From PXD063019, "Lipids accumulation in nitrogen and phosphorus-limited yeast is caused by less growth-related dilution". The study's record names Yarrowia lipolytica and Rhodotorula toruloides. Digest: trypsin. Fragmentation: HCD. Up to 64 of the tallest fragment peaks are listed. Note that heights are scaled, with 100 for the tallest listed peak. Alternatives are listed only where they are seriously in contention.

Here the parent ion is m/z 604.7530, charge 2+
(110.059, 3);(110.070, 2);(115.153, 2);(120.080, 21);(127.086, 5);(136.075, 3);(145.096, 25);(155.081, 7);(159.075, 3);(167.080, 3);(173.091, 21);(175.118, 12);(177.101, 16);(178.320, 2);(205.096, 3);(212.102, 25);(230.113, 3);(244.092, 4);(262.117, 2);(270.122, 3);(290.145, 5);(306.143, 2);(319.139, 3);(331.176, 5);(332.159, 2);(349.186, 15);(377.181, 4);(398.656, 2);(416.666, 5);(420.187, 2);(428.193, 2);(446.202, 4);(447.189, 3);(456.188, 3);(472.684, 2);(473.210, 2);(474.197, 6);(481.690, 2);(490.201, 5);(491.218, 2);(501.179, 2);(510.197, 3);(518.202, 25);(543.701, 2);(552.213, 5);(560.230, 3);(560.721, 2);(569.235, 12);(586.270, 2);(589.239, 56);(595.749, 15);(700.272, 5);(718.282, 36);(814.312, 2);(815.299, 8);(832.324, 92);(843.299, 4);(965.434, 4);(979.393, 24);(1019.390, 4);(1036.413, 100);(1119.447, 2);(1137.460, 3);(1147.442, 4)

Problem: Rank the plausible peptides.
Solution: ATGFNEAC[Nethylmaleimide]DR (very strong, 99%)

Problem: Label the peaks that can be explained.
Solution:
- y1 +R, 175.118
- y2 +D, 290.145
- y3 +C[Nethylmaleimide], 518.202
- y4 +A, 589.239
- y5 +E, 718.282
- y6 +N, 832.324
- y6++, 416.666
- y7 +F, 979.393
- y7++, 490.201
- y8 +G, 1036.413
- y9 +T, 1137.460
- y9++, 569.235
- b2 +AT, 173.091
- b3 +G, 230.113
- b4 +F, 377.181
- y3-NH3, 501.179
- y5-H2O, 700.272
- y6-H2O, 814.312
- y6-NH3, 815.299
- y7-NH3++, 481.690
- y8-NH3, 1019.390
- y8-NH3++, 510.197
- y9-H2O, 1119.447
- y9-H2O++, 560.230
- y9-NH3++, 560.721
- b2-H2O, 155.081
- b3-H2O, 212.102
- b5-H2O, 473.210
- b5-NH3, 474.197
- a2, 145.096
- a4, 349.186
- prec-H2O++, 595.749
- TG internal, 159.075
- GF-CO internal, 177.101
- GF internal, 205.096
- NE internal, 244.092
- FN internal, 262.117
- TGF internal, 306.143
- GFN internal, 319.139
- TGFN internal, 420.187
- F immonium, 120.080

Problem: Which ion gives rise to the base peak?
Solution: The peak at m/z 1036.413 comes from y8, that is, the last 8 residues (GFNEACDR), charge 1+.

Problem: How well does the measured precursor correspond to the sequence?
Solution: From the calculated m/z, 604.7537, an error of -1.1 ppm follows.